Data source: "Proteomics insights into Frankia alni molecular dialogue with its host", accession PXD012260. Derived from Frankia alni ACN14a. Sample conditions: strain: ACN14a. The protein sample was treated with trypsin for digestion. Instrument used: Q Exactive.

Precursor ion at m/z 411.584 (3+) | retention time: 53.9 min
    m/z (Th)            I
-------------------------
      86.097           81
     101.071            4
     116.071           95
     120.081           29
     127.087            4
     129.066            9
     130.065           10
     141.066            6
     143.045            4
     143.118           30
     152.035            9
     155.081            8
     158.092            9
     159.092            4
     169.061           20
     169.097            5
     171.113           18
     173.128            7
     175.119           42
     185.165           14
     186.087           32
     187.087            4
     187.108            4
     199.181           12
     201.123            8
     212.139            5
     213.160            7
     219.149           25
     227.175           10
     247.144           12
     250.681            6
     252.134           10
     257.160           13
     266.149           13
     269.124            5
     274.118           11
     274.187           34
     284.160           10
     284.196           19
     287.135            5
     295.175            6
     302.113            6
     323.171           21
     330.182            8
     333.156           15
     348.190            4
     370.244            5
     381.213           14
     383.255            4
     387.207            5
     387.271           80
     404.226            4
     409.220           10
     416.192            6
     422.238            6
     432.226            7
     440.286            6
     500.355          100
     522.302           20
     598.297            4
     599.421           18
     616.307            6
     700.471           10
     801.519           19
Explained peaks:
175.12	y1 +R
274.19	y2 +V
387.27	y3 +L
500.36	y4 +L
250.68	y4++
599.42	y5 +V
700.47	y6 +T
801.52	y7 +T
186.09	b2 +GQ
333.16	b3 +F
432.23	b4 +V
257.16	y2-NH3
370.24	y3-NH3
169.06	b2-NH3
616.31	b6-H2O
158.09	a2
404.23	a4
173.13	int VT-CO
185.17	int VL-CO
199.18	int LL-CO
201.12	int VT
213.16	int VL
219.15	int FV-CO
227.18	int LL
247.14	int FV
330.18	int FVT-H2O
348.19	int FVT
86.10	immonium L/I
101.07	immonium Q
120.08	immonium F
Likeliest peptide: GQFVTTVLLVR - secure
Theoretical neutral mass: 1231.7289 Da
Matched intensity: 62%
Cleavages seen: 9 of 10
Species: Frankia alni
Measured neutral mass: 1231.730 Da
Residues whose order the peaks leave open: G1-Q2
Looks chimeric with: GLLVGPPAP, charge 2, m/z 410.75; its peaks: y1 116.07, b2 171.11, y2 187.11, y3 284.16, b3 284.20, y4 381.21, b5 440.29